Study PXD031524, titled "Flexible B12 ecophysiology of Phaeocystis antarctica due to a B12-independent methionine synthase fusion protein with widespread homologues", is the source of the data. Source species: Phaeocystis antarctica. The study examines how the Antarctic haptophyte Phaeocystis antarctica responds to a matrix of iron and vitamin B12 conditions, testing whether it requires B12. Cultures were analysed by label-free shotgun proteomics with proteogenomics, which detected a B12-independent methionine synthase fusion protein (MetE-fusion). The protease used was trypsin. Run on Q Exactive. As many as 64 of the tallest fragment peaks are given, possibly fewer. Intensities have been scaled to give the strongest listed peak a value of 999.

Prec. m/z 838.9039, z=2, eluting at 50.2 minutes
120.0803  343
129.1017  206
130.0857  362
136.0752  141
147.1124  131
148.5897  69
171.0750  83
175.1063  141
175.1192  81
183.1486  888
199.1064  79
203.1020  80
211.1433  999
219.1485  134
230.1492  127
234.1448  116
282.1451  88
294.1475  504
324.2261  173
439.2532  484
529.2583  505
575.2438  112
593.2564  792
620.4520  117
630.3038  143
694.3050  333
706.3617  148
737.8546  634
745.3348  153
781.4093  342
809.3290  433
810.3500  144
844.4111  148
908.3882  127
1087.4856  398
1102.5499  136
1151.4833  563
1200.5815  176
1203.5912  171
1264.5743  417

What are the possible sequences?
TTPLLDQVDTPSDM(+15.99)K 99%

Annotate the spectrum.
147.1124: y1 +K, 294.1475: y2 +M(+15.99), 593.2564: y5 +PSD, 694.3050: y6 +T, 809.3290: y7 +D, 1151.4833: y10 +DQV, 1264.5743: y11 +L, 737.8546: y13++ +PL, 203.1020: b2 +TT, 129.1017: y1-H2O, 130.0857: y1-NH3, 230.1492: y2-CH4SO, 529.2583: y5-CH4SO, 575.2438: y5-H2O, 630.3038: y6-CH4SO, 745.3348: y7-CH4SO, 1087.4856: y10-CH4SO, 282.1451: b3-H2O, 175.1063: a2, 183.1486: internal-PL-CO, 199.1064: internal-TP, 211.1433: internal-PL, 324.2261: internal-PLL, 439.2532: internal-PLLD

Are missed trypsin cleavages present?
Missed sites: 0.

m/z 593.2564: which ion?
The peak at m/z 593.2564 comes from y5, that is, the last 5 residues (PSDMK), charge 1+.

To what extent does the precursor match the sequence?
The calculated m/z is 838.9060, so the error is -2.5 ppm.